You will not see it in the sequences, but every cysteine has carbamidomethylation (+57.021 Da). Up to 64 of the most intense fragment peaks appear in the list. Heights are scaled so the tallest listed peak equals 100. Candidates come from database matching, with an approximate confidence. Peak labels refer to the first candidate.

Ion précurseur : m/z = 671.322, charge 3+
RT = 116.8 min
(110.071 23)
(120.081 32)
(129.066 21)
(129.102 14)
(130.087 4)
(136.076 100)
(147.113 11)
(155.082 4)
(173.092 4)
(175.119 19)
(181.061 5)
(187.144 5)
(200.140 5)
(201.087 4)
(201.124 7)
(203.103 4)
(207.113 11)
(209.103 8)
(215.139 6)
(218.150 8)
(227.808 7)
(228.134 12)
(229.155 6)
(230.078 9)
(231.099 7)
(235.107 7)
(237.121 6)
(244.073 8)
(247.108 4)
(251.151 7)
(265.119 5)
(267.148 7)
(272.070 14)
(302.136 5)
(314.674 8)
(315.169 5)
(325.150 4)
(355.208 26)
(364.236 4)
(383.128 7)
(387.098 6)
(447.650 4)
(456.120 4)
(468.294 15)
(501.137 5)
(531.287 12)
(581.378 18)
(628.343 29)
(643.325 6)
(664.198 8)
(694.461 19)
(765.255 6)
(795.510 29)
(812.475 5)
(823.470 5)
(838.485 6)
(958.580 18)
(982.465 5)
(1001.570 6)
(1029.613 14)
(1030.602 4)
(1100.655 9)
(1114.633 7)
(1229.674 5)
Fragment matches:
136.076	imm. Y
795.510	y_7
355.208	y_3
110.071	imm. H
694.461	y_6
958.580	y_8
581.378	y_5
468.294	y_4
272.070	b_2-H2O
129.102	y_1-H2O
1029.613	y_9
147.113	y_1
207.113	internal AY-CO
230.078	internal DN
1100.655	y_10
664.198	b_5-H2O
218.150	y_2
209.103	internal HA
235.107	internal AY
231.099	internal TE
201.124	y_2-NH3
251.151	internal LH
765.255	b_6-H2O
387.098	b_3-H2O
215.139	internal TL
187.144	internal TL-CO
265.119	internal YT
501.137	b_4-H2O
200.140	y_2-H2O
302.136	internal TEA
201.087	internal EA
203.103	internal TE-CO
364.236	internal LLH
130.087	y_1-NH3
247.108	internal YT-H2O
173.092	internal EA-CO
Best match: ECDNYTEAAYTLLLHAK
P(correct): 99%
Share of listed intensity explained: 64%
Bond coverage: 10 of 16
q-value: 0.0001
Source protein: Dedicator of cytokinesis protein 1 (Dock1, Q8BUR4)
Species: Mus musculus
Precursor neutral mass: 2010.944 Da
Stretches of unproven order: E1-E7

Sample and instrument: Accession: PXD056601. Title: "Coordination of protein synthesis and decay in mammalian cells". organism=Mus musculus. Protease used: trypsin. Spectra were acquired by HCD fragmentation; the instrument was Orbitrap Exploris 480.